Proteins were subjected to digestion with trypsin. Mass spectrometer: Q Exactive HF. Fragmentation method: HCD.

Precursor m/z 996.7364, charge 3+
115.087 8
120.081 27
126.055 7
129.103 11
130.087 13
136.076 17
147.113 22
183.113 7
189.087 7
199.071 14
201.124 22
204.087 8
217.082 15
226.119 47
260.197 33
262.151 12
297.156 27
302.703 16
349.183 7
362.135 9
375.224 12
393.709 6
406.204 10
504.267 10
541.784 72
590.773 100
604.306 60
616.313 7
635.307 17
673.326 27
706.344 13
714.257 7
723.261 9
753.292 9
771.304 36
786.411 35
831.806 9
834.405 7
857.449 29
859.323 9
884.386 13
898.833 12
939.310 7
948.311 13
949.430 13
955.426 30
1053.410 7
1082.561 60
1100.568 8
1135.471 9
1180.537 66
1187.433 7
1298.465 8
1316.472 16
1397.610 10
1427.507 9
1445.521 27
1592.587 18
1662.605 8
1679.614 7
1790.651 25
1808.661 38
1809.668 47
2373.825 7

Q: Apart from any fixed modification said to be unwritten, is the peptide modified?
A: Yes. Modification(s): phosphorylation on S20.

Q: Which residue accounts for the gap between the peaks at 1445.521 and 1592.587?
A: The spacing of 147.066 matches phenylalanine (F), whose residue mass is 147.068.

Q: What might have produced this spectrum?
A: ESYSDSMHSYEEFSEPQALS(+79.97)PTGSSR
Posterior probability: 99%

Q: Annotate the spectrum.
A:
m/z 590.773: y11++
m/z 541.784: y11-H3PO4++
m/z 1180.537: y11
m/z 1082.561: y11-H3PO4
m/z 604.306: y6
m/z 1809.668: b15 M+1
m/z 226.119: int PQ
m/z 1808.661: b15
m/z 771.304: y7
m/z 786.411: y8-H3PO4
m/z 955.426: y9
m/z 857.449: y9-H3PO4
m/z 120.081: imm. F
m/z 297.156: int PQA
m/z 673.326: y7-H3PO4
m/z 1445.521: b12
m/z 1790.651: b15-H2O
m/z 1592.587: b13
m/z 136.076: imm. Y
m/z 1316.472: b11
m/z 217.082: b2
m/z 199.071: b2-H2O
m/z 884.386: y8
m/z 262.151: y2
m/z 406.204: y4
m/z 362.135: b3-H2O
m/z 723.261: b12++
m/z 753.292: y7-H2O
m/z 1427.507: b12-H2O
m/z 1298.465: b11-H2O
m/z 1187.433: b10
m/z 189.087: a2
m/z 1679.614: b14
m/z 714.257: b12-H2O++
m/z 349.183: y3
m/z 393.709: y8-H3PO4++

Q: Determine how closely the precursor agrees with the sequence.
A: Compared with the calculated m/z (996.7341), the error amounts to +2.3 ppm.

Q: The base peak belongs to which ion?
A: The identity of the m/z 590.773 peak is y11++: the last 11 residues (PQALSPTGSSR), charge 2+.